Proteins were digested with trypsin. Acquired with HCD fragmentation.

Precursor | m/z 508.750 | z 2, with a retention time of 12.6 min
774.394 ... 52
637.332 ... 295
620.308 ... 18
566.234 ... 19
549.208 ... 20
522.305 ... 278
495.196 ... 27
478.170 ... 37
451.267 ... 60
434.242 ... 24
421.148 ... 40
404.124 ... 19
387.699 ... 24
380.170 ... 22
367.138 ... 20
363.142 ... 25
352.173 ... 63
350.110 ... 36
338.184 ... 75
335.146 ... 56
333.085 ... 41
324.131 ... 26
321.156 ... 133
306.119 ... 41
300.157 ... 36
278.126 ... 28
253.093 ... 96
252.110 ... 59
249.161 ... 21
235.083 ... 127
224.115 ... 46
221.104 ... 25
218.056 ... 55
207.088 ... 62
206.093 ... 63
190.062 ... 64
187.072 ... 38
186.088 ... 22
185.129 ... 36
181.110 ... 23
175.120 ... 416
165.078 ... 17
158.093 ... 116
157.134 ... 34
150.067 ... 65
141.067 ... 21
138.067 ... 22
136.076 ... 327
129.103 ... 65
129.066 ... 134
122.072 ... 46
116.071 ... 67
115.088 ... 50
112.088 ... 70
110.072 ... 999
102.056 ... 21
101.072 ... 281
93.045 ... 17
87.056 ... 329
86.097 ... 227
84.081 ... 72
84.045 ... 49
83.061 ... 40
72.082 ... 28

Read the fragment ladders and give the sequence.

Precursor neutral mass is 1015.485 Da (m/z 508.750, charge state 2+).

y series read C-terminus first; origin at water plus a proton (19.018):
y1 175.120: +156.102 = R
y2 338.184: +163.064 = Y
y3 451.267: +113.083 = L/I
y4 522.305: +71.038 = A
y5 637.332: +115.027 = D
y6 774.394: +137.062 = H
Difference between MH+ and the last y ion: 242.10 = possibly N + Q (order not shown)

b ions, from the N-terminus, starting at a proton (1.007):
b 129.066: +128.059 = possibly Q, or A + G (order not shown)
b 380.170: +251.104 = possibly H + N (order not shown)
b 495.196: +115.026 = D
b 566.234: +71.038 = A
From the last b ion to the whole peptide (MH+, less water): 432.25 = a gap of unknown composition

Between the cleavages of b 129.066 and y 774.394, by the precursor mass: 114.04 = N

What the steps support is <gap 128.059>NHDALYR; they leave the rest open. L is written for L/I.

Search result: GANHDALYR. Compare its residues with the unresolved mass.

128.059 = GA (calculated 128.059)
Its calculated mass is 1015.484 Da, and the precursor gives 1015.485.

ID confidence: 99%
What each peak is: 86.097 = imm. L/I, 87.056 = imm. N, 101.072 = a2, 110.072 = imm. H, 112.088 = imm. R-NH3, 129.066 = b2, 136.076 = imm. Y, 157.134 = int(AL-CO), 158.093 = y1-NH3, 175.120 = y1, 185.129 = int(AL), 186.088 = int(AN), 187.072 = int(DA), 224.115 = int(NH-CO), 252.110 = int(NH), 253.093 = int(HD), 300.157 = int(DAL), 321.156 = y2-NH3, 324.131 = int(HDA), 338.184 = y2, 352.173 = a4, 363.142 = b4-NH3, 367.138 = int(NHD), 380.170 = b4, 387.699 = y6++, 434.242 = y3-NH3, 451.267 = y3, 478.170 = b5-NH3, 495.196 = b5, 522.305 = y4, 549.208 = b6-NH3, 566.234 = b6, 620.308 = y5-NH3, 637.332 = y5, 774.394 = y6